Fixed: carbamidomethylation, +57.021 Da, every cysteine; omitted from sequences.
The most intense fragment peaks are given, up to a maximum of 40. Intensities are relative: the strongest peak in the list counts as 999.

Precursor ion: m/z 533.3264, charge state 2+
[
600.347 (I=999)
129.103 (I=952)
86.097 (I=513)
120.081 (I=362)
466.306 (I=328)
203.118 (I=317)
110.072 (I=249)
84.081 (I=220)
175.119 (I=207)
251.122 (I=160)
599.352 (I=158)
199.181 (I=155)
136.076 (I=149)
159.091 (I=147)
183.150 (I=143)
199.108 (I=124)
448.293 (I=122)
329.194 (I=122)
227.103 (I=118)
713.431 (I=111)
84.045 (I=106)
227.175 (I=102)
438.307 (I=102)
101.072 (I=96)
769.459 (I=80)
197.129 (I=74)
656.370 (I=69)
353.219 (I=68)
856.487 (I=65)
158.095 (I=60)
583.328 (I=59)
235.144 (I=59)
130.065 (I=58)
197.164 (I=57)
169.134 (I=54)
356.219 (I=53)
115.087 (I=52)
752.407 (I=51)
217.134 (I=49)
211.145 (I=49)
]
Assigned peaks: 175.119 is y1 +R | 600.347 is y5 | 713.431 is y6 +L | 353.219 is b3 +[-17.0265]-QIK | 466.306 is b4 +L | 158.095 is y1-NH3 | 448.293 is b4-H2O | 84.045 is a1 | 197.129 is a2 | 438.307 is a4 | 84.081 is imm(K-NH3) | 86.097 is imm(L/I) | 101.072 is imm(Q)
Putative peptide: [-17.0265]-QIKLPLTNR
Estimated probability: 90%
Precursor mass error: +3.8 ppm; Intensity explained: 43%; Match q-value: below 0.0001

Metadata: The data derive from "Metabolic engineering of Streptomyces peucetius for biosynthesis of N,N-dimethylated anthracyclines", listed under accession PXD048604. Sample organism: Streptomyces peucetius subsp. caesius. Peptides were generated by digestion with trypsin. The spectra come from Q Exactive HF, and fragmentation was by HCD.